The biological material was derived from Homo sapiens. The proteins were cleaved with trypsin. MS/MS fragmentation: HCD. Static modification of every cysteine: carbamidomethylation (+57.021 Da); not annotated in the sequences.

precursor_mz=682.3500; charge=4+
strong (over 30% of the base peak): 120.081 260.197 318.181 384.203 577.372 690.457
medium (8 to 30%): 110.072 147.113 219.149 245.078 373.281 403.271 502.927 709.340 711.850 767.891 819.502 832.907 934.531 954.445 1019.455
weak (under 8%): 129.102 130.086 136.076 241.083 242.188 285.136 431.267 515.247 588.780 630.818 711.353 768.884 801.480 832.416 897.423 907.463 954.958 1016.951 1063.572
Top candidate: VFHM[+15.9949]LDKDKSGFIEEDELGFILK (confident)
Calculated monoisotopic mass: 2725.3673 Da
Taxon: Homo sapiens
Precursor neutral mass: 2725.371 Da
Fragment annotation:
577.372 → y5
384.203 → b3
120.081 → F immonium
690.457 → y6
260.197 → y2
318.181 → internal GFI
934.531 → y8
110.072 → H immonium
219.149 → a2
819.502 → y7
147.113 → y1
245.078 → internal ED
954.445 → b16^2
767.891 → b13^2
373.281 → y3
832.416 → b14^2
129.102 → y1-H2O
1063.572 → y9
711.353 → b12^2
801.480 → y7-H2O
431.267 → internal LGFI
130.086 → y1-NH3
285.136 → internal FH
242.188 → y2-H2O